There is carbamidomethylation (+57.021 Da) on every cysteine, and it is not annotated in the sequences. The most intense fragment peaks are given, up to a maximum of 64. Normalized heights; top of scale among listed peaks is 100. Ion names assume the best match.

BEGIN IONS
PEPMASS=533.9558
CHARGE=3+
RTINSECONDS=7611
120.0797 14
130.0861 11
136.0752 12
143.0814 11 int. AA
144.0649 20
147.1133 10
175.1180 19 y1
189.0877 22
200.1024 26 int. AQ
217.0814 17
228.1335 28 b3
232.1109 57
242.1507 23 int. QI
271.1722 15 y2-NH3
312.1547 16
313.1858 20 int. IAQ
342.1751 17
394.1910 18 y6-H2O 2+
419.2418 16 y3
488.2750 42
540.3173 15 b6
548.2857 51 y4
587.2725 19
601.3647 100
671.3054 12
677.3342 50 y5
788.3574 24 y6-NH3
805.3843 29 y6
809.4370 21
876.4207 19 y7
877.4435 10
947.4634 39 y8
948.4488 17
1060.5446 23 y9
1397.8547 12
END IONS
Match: GGIAQIIAAQEEMLR
P(correct): 99%
Matched intensity: 50%
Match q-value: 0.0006
Taxon: Homo sapiens

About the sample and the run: The specimen is from Homo sapiens. Digest: trypsin. Instrument used: LTQ Orbitrap Elite. Fragmentation used: HCD.